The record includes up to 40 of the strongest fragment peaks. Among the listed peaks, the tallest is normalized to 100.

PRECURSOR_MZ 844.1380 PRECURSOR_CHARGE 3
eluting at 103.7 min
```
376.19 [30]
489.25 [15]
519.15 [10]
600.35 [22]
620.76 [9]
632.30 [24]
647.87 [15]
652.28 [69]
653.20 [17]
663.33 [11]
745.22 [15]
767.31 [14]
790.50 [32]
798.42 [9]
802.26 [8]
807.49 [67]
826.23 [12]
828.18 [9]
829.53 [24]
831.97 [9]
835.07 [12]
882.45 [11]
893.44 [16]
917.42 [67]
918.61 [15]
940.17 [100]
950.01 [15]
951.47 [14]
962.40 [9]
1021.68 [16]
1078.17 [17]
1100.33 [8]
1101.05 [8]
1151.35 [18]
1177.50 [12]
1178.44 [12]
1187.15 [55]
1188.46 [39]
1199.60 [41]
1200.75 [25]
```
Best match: (+229.16)-TSTILGDITSIPELADYIK(+229.16) and a sodium ion in place of a proton (+21.982 Da), position not fixed by the fragments
ID confidence: 0.90
Protein match: Fermitin family homolog 2 (FERMT2, Q96AC1)
Residues: 362-380
Species: Homo sapiens
Fragment assignments:
```
376.19 [30] = y1
489.25 [15] = y2
519.15 [10] = b3
600.35 [22] = y8^2
620.76 [9] = unknown
632.30 [24] = b4
647.87 [15] = y9-H2O^2
652.28 [69] = y3
653.20 [17] = y3 iso1
663.33 [11] = unknown
745.22 [15] = unknown
767.31 [14] = y4
790.50 [32] = b13^2
798.42 [9] = y12-H2O^2
802.26 [8] = b6
807.49 [67] = y12^2
826.23 [12] = unknown
828.18 [9] = unknown
829.53 [24] = unknown
831.97 [9] = unknown
835.07 [12] = unknown
882.45 [11] = b15^2
893.44 [16] = y14^2
917.42 [67] = b7
918.61 [15] = b7 iso1
940.17 [100] = b16^2
950.01 [15] = y15^2
951.47 [14] = y6
962.40 [9] = unknown
1021.68 [16] = b17^2
1078.17 [17] = b18^2
1100.33 [8] = unknown
1101.05 [8] = y18^2
1151.35 [18] = unknown
1177.50 [12] = unknown
1178.44 [12] = unknown
1187.15 [55] = unknown
1188.46 [39] = unknown
1199.60 [41] = y8
1200.75 [25] = y8 iso1
```

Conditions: The sample under study is from Homo sapiens. Sample details: material: cells (streptavidin-enriched proximity-labeled proteins); genotype: doxycycline-inducible AT1R-APEX overexpression; extract: biotin-streptavidin enrichment; method: TMT multiplexed labeling, Orbitrap. Protease used: trypsin. Fragmentation was done with CID. Fragment masses are of low resolution, good to about 0.5 m/z.